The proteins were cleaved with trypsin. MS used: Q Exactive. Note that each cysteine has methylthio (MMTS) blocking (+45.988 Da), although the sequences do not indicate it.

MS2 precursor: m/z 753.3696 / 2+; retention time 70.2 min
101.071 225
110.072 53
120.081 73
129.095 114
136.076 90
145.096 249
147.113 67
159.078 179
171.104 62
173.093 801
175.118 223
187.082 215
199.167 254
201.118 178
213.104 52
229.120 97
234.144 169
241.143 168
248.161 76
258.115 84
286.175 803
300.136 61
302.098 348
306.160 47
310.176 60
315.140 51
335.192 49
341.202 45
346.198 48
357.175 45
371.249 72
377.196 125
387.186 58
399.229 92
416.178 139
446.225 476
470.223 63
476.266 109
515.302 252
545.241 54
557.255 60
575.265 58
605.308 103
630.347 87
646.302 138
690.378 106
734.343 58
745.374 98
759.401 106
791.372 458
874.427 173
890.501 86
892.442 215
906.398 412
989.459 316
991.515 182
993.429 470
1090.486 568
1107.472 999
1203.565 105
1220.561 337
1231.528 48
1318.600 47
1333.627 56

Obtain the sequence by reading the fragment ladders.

For precursor m/z 753.3696 and charge 2+: neutral mass 1504.725 Da.

y series from the C-terminal end, starting value H2O + H+ (19.018):
y1 175.118: +156.100 = R
y2 306.160: +131.042 = M
y3 377.196: +71.036 = A
y4 476.266: +99.070 = V
y5 605.308: +129.042 = E
y6 734.343: +129.035 = E
y7 791.372: +57.029 = G
y8 906.398: +115.026 = a mass that would fit D
y9 993.429: +87.031 = S
y10 1107.472: +114.043 = N
y11 1220.561: +113.089 = L/I
y12 1333.627: +113.066 = L/I
Remainder from the last y ion to MH+: 172.10 = residues not identified by this step

b ladder as read from the N-terminus, with a proton (1.007) as the base:
b2 173.093: +172.086 = maybe A + T; order not shown
b3 286.175: +113.082 = L/I

Putting the steps together: (172.086 Da)LLNS(115.026 Da)GEEVAMR. This is not a full sequence. Leu and Ile weigh the same, so both are written L.

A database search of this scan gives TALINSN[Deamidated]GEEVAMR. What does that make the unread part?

172.086: TA, 172.085 by calculation
115.026: N[Deamidated], 115.027 by calculation
The whole peptide comes to 1504.719 Da, against 1504.725 measured.

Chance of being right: 0.99
Assignments: 1107.47 y10 | 286.18 b3 | 173.09 b2 | 993.43 y9 | 791.37 y7 | 906.40 y8 | 302.10 internal-N[Deamidated]GE | 1220.56 y11 | 145.10 a2 | 175.12 y1 | 377.20 y3 | 476.27 y4 | 605.31 y5 | 229.12 internal-EV | 387.19 y7-H2O++ | 734.34 y6 | 1333.63 y12 | 545.24 y10-H2O++ | 306.16 y2